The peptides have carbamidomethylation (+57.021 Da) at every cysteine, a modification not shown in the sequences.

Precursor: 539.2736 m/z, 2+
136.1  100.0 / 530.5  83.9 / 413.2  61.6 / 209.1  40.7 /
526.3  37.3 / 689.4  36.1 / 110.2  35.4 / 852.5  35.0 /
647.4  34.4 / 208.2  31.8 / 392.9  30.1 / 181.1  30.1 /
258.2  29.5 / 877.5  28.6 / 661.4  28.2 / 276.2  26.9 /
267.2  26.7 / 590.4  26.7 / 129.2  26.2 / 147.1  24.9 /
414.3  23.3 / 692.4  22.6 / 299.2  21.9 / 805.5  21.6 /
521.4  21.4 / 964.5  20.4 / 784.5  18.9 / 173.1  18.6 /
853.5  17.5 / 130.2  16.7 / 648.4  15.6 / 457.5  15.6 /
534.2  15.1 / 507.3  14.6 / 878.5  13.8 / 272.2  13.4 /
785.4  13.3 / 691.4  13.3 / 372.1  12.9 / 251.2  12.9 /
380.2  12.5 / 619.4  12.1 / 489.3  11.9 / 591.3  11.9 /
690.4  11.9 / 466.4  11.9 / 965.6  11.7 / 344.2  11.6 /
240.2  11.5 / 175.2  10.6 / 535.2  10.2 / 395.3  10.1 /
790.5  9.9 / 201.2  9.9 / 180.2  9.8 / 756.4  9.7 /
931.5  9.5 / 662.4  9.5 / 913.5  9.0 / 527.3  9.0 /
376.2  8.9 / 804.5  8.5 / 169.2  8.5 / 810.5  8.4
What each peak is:
  110.2 imm. H
  129.2 y1-H2O
  136.1 imm. Y
  147.1 y1
  208.2 b2-H2O
  209.1 b2-NH3
  258.2 y2-H2O
  276.2 y2
  372.1 b3-NH3
  413.2 y3
  414.3 y3 isotope
  526.3 y4
  527.3 y4 isotope
  530.5 p-H2O++
  534.2 b4-H2O
  647.4 b5-H2O
  689.4 y5
  690.4 y5 isotope
  784.5 b6-H2O
  852.5 y6
  853.5 y6 isotope
  913.5 b7-H2O
  931.5 b7
Sequence: QPYYIHEK
P(correct): 0.99
Also possible: none
Calculated mass: 1076.5291 Da; Precursor error: +3.3 ppm; Explained intensity: 53%; Backbone bonds with an ion: 6 of 7; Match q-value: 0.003; Protein match: Uncharacterized protein (Tb08.5H5.480, Q57UJ2); Species: Trypanosoma brucei; Observed mass: 1076.533 Da

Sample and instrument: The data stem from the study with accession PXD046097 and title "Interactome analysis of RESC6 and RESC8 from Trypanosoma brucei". The sample was obtained from Trypanosoma brucei. Digestion was done with trypsin. For these measurements the instrument was Orbitrap Fusion Lumos and fragmentation was done by HCD. Expect fragment mass errors of up to 0.5 m/z.